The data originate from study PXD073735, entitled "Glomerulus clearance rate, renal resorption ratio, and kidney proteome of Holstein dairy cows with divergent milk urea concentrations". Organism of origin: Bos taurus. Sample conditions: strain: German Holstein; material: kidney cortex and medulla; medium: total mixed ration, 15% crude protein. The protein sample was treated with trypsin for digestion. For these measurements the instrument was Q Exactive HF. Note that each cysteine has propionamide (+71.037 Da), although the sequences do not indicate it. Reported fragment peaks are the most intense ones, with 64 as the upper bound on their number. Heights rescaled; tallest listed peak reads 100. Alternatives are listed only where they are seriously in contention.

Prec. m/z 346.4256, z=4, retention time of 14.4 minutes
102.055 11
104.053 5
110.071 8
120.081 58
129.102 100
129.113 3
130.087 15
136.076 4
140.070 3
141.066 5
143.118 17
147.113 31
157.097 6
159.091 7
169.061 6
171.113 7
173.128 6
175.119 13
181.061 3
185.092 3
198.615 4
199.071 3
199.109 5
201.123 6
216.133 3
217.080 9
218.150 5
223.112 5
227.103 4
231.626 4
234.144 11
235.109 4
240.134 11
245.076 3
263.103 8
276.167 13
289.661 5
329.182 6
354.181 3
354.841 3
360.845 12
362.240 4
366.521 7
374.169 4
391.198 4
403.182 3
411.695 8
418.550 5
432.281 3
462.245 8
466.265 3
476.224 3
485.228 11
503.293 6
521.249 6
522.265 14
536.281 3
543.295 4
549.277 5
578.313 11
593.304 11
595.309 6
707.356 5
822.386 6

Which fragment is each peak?
y1+ +K: 147.113
y2+ +S: 234.144
y3+ +K: 362.240
y5+ +SE: 578.313
y5++: 289.661
y6+ +E: 707.356
y6++: 354.181
y7+ +D: 822.386
y7++: 411.695
y8++ +F: 485.228
y9++ +K: 549.277
y9+++: 366.521
y11+++ +GV: 418.550
y1-H2O+: 129.102
y1-NH3+: 130.087
y2-H2O+: 216.133
y7-NH3++: 403.182
y8-H2O++: 476.224
b2-H2O+: 169.061
b4-H2O++: 198.615
b4-NH3++: 199.109
b5-H2O+: 543.295
a1+: 102.055
int(KFD): 391.198
imm. F: 120.081

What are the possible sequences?
EGVKFDESEKSK
Estimated confidence: 0.99

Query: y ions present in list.
y1, y2, y3, y5, y6, y7, y8, y9 and y11.